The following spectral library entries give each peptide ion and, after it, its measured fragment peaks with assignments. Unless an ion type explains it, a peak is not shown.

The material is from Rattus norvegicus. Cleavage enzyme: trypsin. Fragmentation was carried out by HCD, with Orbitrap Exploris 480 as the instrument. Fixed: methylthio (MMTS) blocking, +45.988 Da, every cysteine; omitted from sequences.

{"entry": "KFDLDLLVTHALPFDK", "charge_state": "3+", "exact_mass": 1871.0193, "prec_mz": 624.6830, "ions": [[110.071, 400, "imm. H"], [120.081, 484, "imm. F"], [129.102, 999, "y1-H2O"], [130.087, 182, "y1-NH3"], [147.113, 355, "y1"], [183.149, 187, "int(LP-CO)"], [211.144, 155, "int(LP)"], [262.140, 221, "y2"], [344.145, 106, "int(DLD)"], [360.155, 128, "int(PFD)"], [414.225, 235, "y7 2+"], [464.747, 191, "y8 2+"], [506.262, 625, "y4"], [583.323, 140, "b10-NH3 2+"], [591.828, 137, "b10 2+"], [619.008, 332, "p-NH3 3+"], [619.340, 440, "y5"], [627.353, 280, "b11 2+"], [690.383, 290, "y6"], [732.396, 240, "b6"], [798.931, 149, "y14 2+"], [827.457, 378, "y7"], [845.479, 279, "b7"], [863.469, 134, "b15 2+"], [872.480, 180, "y15 2+"], [928.491, 302, "y8"], [944.542, 110, "b8"], [1027.563, 278, "y9"], [1045.587, 108, "b9"], [1140.646, 117, "y10"]]}
Assignment confidence: 99%

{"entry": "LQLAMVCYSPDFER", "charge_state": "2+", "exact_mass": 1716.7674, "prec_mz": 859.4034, "ions": [[120.081, 538, "imm. F"], [136.076, 280, "imm. Y"], [175.119, 215, "y1"], [225.124, 188, "b2-NH3"], [242.150, 999, "b2"], [313.189, 141, "int(QLA)"], [316.169, 94, "int(LAM)"], [355.235, 316, "b3"], [426.272, 188, "b4"], [451.231, 150, "y3"], [663.311, 233, "y5"], [750.341, 286, "y6"], [913.412, 375, "y7"], [1062.399, 941, "y8"], [1161.468, 665, "y9"], [1292.507, 604, "y10"], [1363.552, 525, "y11"], [1476.635, 492, "y12"]]}
Assignment confidence: 90%